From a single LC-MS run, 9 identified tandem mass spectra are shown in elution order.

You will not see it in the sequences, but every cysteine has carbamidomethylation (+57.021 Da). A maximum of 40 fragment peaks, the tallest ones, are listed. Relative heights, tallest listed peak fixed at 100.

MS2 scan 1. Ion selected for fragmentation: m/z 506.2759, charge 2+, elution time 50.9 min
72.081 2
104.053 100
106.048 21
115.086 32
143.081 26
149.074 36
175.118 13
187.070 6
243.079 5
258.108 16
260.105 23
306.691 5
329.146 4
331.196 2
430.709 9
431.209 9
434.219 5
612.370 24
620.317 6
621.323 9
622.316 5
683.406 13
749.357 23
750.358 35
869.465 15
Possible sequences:
1. AAGEAPALSPK | 90%
Precursor mass error: -2.4 ppm
Ion assignments: 115.086: a2+, 143.081: b2+, 258.108: AGE internal, 306.691: y6++, 329.146: b4+, 331.196: y3+, 612.370: y6+, 683.406: y7+, 869.465: y9+

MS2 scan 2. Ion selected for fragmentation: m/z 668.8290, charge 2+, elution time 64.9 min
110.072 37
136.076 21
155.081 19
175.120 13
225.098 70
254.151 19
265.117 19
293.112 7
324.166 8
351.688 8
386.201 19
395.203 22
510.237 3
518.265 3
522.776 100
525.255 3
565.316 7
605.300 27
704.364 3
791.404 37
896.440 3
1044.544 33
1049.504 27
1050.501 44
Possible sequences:
1. YEPGVSVSGTGQR | 99%
Precursor mass error: +1.2 ppm
Ion assignments: 136.076: imm(Y), 155.081: PG internal, 175.120: y1+, 254.151: PGV internal, 265.117: a2+, 293.112: b2+, 518.265: y5+, 522.776: y11++, 605.300: y6+, 704.364: y7+, 791.404: y8+, 1044.544: y11+

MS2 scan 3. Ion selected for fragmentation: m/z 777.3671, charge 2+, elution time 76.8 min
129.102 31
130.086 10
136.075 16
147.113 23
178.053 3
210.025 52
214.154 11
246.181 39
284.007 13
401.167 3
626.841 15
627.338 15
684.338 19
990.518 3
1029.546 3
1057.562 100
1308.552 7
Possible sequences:
1. ADVDYDKDVATDVK | 90%
Precursor mass error: -3.9 ppm
Ion assignments: 129.102: y1-H2O+, 130.086: y1-NH3+, 136.075: imm(Y), 147.113: y1+, 246.181: y2+, 401.167: b4+, 684.338: y12++, 990.518: y9+, 1308.552: b12+

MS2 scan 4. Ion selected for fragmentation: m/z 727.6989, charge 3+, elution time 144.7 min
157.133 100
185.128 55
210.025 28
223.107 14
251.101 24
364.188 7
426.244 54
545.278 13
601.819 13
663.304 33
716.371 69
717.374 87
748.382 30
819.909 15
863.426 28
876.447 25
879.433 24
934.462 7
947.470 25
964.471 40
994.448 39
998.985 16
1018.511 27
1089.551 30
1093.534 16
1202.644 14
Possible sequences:
1. AIETQCYLLAAAQGGAHPGPR | 99%
Precursor mass error: -2.2 ppm
Ion assignments: 157.133: a2+, 185.128: b2+, 426.244: y4+, 545.278: y12++, 601.819: y13++, 748.382: y8+, 819.909: y16++, 876.447: y9+, 934.462: y18++, 947.470: y10+, 998.985: y19++, 1018.511: y11+, 1089.551: y12+, 1202.644: y13+

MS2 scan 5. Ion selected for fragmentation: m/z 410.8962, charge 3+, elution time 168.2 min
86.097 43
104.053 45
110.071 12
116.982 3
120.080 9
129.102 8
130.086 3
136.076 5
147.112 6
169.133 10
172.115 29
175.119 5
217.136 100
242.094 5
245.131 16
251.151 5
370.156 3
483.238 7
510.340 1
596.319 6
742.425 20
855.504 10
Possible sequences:
1. MIMLTMHLIK | 99%
Precursor mass error: -2.5 ppm
Ion assignments: 86.097: imm(L/I), 104.053: imm(M), 110.071: imm(H), 129.102: y1-H2O+, 130.086: y1-NH3+, 147.112: y1+, 217.136: a2+, 245.131: b2+, 251.151: HL internal, 483.238: LTMH internal, 510.340: y4+, 742.425: y6+, 855.504: y7+

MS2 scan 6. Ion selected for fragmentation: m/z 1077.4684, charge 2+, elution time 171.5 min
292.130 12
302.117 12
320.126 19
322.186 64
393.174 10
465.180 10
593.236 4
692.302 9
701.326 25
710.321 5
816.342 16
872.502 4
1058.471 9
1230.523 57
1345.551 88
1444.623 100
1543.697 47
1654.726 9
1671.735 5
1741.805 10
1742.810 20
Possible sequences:
1. SMTYQVVDGDEIDTYDFR | 99%
Precursor mass error: -1.7 ppm
Ion assignments: 292.130: a3+, 302.117: b3-H2O+, 320.126: b3+, 322.186: y2+, 393.174: TYQ internal, 465.180: b4-H2O+, 593.236: b5-H2O+, 692.302: b6-H2O+, 701.326: y5+, 710.321: b6+, 816.342: y6+, 1058.471: y8+, 1230.523: y10+, 1345.551: y11+, 1444.623: y12+, 1543.697: y13+, 1654.726: y14-NH3+, 1671.735: y14+

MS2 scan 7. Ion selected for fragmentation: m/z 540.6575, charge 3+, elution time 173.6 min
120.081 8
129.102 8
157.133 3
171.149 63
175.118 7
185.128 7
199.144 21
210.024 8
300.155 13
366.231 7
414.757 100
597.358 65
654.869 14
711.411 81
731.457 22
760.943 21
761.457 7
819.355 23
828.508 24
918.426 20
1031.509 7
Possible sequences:
1. VVLDLRHELVSLAR | 90%
Precursor mass error: -0.7 ppm
Ion assignments: 157.133: LA-CO internal, 171.149: a2+, 175.118: y1+, 185.128: LA internal, 199.144: b2+, 597.358: y10++, 654.869: y11++, 711.411: y12++, 760.943: y13++
Likely interfering peptide: AAEERFDVIIADPPAFIKR (4+, m/z 540.30): 731.457: y6+, 819.355: b7+, 828.508: y7+, 918.426: b8+, 1031.509: b9+

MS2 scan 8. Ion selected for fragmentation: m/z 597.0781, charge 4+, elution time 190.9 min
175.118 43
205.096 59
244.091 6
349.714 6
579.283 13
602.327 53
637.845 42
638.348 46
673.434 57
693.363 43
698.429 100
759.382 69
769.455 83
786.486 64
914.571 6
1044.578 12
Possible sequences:
1. KLGTVAQAVDQACEGAISAVLKR | 90%
Precursor mass error: -0.5 ppm
Ion assignments: 175.118: y1+, 244.091: DQ internal, 349.714: b7++, 602.327: y11++, 637.845: y12++, 638.348: y12++ 13C, 673.434: y6+, 693.363: y13-NH3++, 759.382: y14++, 769.455: b8+, 914.571: y9+

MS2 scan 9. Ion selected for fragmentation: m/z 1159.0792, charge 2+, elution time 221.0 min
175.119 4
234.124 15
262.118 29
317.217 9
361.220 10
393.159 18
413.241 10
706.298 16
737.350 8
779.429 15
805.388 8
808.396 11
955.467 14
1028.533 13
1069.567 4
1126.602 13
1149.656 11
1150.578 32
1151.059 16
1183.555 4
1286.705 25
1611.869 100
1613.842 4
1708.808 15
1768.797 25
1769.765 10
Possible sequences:
1. NFMQGQPDIHSALVAYVEAVK | 90%
Precursor mass error: -5.8 ppm
Ion assignments: 234.124: a2+, 262.118: b2+, 317.217: y3+, 393.159: b3+, 706.298: b6+, 779.429: y7+, 805.388: b15++, 1028.533: y19++, 1149.656: y11+, 1150.578: precursor-NH3++, 1286.705: y12+, 1611.869: y15+

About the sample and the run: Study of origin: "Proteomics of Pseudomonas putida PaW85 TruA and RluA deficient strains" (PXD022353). Organism(s): Pseudomonas putida KT2440. Sample details: strain: PaW85 (KT2440 isogenic); material: whole cells; genotype: rluA deletion; medium: M9 glucose + casamino acids; time: mid-log phase. The sample was digested using trypsin. Spectra from LTQ Orbitrap XL.